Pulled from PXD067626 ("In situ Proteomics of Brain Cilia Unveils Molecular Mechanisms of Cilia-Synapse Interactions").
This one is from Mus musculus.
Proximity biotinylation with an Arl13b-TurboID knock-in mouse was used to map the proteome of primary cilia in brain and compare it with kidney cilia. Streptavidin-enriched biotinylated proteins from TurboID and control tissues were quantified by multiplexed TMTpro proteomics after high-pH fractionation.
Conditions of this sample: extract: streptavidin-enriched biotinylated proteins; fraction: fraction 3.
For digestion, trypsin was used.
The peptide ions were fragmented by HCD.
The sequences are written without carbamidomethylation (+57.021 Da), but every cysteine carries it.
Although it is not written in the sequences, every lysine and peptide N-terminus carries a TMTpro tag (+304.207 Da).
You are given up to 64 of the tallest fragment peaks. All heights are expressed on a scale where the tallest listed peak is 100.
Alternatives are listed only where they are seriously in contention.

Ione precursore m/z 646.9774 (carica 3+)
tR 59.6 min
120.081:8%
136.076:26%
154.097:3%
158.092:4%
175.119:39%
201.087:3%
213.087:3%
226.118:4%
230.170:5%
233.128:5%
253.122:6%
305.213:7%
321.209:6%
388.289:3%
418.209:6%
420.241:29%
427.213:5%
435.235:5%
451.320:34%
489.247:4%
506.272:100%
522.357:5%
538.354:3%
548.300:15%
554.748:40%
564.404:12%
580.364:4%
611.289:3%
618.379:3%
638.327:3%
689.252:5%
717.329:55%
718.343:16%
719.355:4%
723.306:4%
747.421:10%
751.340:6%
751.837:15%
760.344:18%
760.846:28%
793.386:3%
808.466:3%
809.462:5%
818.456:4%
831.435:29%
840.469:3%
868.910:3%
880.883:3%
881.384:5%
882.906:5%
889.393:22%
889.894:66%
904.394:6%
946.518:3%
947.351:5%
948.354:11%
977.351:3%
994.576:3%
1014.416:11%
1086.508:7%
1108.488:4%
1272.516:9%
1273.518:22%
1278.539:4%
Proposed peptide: DQPYYDIPDAPYR, carrying a sodium ion in place of a proton (+21.982 Da) at an undetermined site
Probability: 90%
Neutral mass: 1937.910 Da
Fragment assignments: 136.076 immonium Y, 158.092 y1-NH3, 175.119 y1, 305.213 whole tag, 418.209 y3-NH3, 420.241 b1, 435.235 y3, 489.247 y4-NH3, 506.272 y4, 548.300 b2, 751.340 y12-H2O(2+), 751.837 y12-NH3(2+), 760.344 y12(2+), 760.846 y12(2+) M+1, 831.435 y7, 1108.488 b6